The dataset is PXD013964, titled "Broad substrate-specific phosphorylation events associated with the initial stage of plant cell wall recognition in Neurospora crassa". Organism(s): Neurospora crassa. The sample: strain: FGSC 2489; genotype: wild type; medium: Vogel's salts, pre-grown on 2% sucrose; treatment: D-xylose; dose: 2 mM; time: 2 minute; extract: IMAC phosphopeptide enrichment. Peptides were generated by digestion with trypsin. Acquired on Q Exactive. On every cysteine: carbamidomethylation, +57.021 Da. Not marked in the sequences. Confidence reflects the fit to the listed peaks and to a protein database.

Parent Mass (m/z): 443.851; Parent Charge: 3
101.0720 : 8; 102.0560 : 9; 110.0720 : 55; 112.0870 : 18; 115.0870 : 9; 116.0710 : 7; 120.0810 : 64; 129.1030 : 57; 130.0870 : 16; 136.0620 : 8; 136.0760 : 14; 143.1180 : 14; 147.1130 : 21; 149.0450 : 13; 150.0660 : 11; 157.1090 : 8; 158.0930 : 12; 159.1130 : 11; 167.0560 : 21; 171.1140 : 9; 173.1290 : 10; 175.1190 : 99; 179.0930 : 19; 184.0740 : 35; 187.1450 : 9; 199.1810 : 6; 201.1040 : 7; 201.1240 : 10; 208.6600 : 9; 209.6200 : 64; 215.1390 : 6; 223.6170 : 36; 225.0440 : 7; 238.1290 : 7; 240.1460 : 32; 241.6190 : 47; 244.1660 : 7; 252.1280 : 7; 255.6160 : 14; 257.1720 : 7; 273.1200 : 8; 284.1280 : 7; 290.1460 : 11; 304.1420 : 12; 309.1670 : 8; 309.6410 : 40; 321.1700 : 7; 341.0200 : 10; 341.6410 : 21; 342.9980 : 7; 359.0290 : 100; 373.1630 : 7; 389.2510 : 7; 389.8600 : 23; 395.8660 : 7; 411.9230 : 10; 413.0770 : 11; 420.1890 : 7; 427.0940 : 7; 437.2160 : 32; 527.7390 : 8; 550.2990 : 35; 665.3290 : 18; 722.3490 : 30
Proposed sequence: RM[Oxidation]S[Phospho]HGDLFDR
Assignment confidence: secure
Modified residues: oxidation on M2 and phosphorylation on S3
Molecular formula: C51H81N18O20PS
Monoisotopic mass: 1328.5333 Da
Bond coverage: 7 of 9
From protein: Cation chloride cotransporter (NCU03784, Q1K799)
Protein positions: 948-957
Organism: Neurospora crassa
Interpreted peaks:
y1 175.1190
y2 290.1460
y3 437.2160
y4 550.2990
y5 665.3290
y6 722.3490
b2 304.1420
y1-H2O 157.1090
y1-NH3 158.0930
y2-NH3 273.1200
y3-NH3 420.1890
b2-CH4SO 240.1460
b3-H3PO4 373.1630
b4-H3PO4²⁺ 255.6160
b5-H3PO4²⁺ 284.1280
b6-H3PO4²⁺ 341.6410
imm(H) 110.0720
imm(R-NH3) 112.0870
imm(F) 120.0810